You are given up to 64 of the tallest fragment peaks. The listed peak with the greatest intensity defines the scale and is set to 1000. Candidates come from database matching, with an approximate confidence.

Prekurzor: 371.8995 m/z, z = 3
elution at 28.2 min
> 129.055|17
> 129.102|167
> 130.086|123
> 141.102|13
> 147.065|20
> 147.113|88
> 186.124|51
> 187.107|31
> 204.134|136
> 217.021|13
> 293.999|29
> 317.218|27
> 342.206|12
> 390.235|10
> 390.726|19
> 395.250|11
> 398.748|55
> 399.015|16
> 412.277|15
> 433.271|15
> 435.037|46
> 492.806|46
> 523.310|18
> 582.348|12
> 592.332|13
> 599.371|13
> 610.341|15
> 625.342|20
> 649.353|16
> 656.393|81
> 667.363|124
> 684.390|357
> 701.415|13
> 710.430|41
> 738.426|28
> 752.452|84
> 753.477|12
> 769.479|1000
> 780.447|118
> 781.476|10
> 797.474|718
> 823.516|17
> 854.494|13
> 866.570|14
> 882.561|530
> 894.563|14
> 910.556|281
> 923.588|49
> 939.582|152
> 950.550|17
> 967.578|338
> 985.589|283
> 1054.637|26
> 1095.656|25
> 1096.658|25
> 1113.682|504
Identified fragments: y1 +K at 147.113; y2 +G at 204.134; y3 +L at 317.218; b6 at 797.474; b7 +L at 910.556; b8 +G at 967.578; y1-H2O at 129.102; y1-NH3 at 130.086; y2-H2O at 186.124; y2-NH3 at 187.107; b4-NH3 at 523.310; b6-NH3 at 780.447; b6-H2O(2+) at 390.235; b6-NH3(2+) at 390.726; b8-NH3 at 950.550; a6 at 769.479; a7 at 882.561; a8 at 939.582; p at 1113.682
Rank 1: RVQRKELGK
Est. probability: 90%
Elemental formula: C47H88N18O13 | Source protein: Protein phosphatase 1H (PPM1H, Q9ULR3) | Position in protein: 338-346 | Species: Homo sapiens | Precursor neutral mass: 1112.677 Da | Stretches of unproven order: R1-E6

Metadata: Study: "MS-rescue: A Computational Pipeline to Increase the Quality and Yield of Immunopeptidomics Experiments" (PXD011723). The sample was sourced from Homo sapiens. No protease was used to prepare these peptides. Source instrument: Orbitrap Fusion Lumos.